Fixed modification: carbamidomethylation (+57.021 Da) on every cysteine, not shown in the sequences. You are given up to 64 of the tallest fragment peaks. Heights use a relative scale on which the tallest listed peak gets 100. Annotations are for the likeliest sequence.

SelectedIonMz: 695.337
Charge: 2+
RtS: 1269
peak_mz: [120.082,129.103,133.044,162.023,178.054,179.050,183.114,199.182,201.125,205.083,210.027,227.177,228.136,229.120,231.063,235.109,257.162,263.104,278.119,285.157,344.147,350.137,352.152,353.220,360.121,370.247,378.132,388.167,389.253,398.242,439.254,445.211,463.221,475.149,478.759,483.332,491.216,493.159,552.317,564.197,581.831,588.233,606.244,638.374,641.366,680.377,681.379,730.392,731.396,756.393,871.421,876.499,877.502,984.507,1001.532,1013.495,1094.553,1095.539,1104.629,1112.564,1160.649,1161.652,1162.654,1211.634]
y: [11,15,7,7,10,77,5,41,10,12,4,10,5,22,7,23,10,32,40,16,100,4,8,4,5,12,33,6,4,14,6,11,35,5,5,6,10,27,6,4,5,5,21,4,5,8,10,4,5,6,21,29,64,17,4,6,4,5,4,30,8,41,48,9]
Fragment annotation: int(LDD) (344.147) | y1+ (179.050) | y2+ (278.119) | b10+ (1112.564) | b8+ (871.421) | b9+ (984.507) | int(GNL) (285.157) | b11+ (1211.634) | immonium C(cam) (133.044) | b7+ (756.393) | y3-H2O+ (388.167) | b6+ (641.366) | b10-NH3+ (1095.539) | b10-H2O+ (1094.553)
Matches:
* VKEGNLDDIQVC, 0.98
Chemical formula: C57H96N16O22S; Theoretical neutral mass: 1388.6606 Da; Matched intensity: 33%; Bonds covered: 6 of 11; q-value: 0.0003; Termini: one end was not made by the enzyme; Stretches of unproven order: V1-L6

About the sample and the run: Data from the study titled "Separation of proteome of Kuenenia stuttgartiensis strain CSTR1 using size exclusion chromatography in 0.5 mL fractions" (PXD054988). The sample derives from Candidatus Kuenenia stuttgartensis. French press lysis, SEC (Superdex 200, 100 mM ammonium bicarbonate), GAPDH internal standard, DTT/IAA, trypsin digestion, C18 desalting, nano-LC-MS/MS on Orbitrap Fusion, 60 min gradient. The sample: run type: fraction series; strain: CSTR1; material: cell extract; extract: size exclusion fraction F17 (0.5 mL); fraction: F17. Protein cleavage by trypsin. Recorded with HCD fragmentation (instrument: Orbitrap Fusion).